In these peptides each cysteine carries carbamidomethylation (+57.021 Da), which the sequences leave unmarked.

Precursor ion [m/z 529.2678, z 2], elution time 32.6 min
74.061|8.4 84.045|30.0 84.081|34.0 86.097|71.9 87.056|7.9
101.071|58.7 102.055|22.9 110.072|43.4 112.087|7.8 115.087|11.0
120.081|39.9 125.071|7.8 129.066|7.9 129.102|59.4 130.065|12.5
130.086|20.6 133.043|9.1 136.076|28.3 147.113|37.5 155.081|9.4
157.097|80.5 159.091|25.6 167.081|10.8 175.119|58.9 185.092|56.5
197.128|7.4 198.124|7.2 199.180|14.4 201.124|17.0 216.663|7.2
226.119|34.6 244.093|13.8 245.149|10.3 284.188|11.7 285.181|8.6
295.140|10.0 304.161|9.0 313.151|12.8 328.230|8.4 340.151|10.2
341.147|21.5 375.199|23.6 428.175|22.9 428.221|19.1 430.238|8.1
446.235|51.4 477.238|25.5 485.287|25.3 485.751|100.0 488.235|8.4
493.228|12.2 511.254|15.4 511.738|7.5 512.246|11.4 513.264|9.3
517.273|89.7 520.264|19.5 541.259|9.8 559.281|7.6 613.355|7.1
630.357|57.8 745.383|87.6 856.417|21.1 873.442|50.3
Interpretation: SPQDLAAAER 0.99
Mods: none
Monoisotopic mass: 1056.5200 Da
Precursor mass error: +1.0 ppm
Intensity explained: 66%
Bond coverage: 9 of 9
Source protein: Lactase/phlorizin hydrolase (Lct, F8VPT3)
Neutral mass: 1056.521 Da
Residues the ladder does not order: none
Peak assignments:
485.751 → y9++
517.273 → y5+
745.383 → y7+
157.097 → a2+
86.097 → L/I immonium
175.119 → y1+
101.071 → Q immonium
630.357 → y6+
185.092 → b2+
446.235 → y4+
873.442 → y8+
226.119 → int(PQ)
84.045 → E-H2O immonium
477.238 → y9-NH3++
375.199 → y3+
102.055 → E immonium
428.175 → b4+
341.147 → int(PQD)
856.417 → y8-NH3+
520.264 → p-H2O++
428.221 → y4-H2O+
244.093 → int(QD)
313.151 → b3+
167.081 → b2-H2O+
295.140 → b3-H2O+
541.259 → b5+
513.264 → a5+
304.161 → y2+
112.087 → R-NH3 immonium
198.124 → int(PQ-CO)

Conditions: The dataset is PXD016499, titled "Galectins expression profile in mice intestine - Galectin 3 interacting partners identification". Derived from Mus musculus. The sample: strain: C57BL/6; material: jejunum enterocytes. The enzyme used for digestion was trypsin. Tandem mass spectra were obtained by HCD.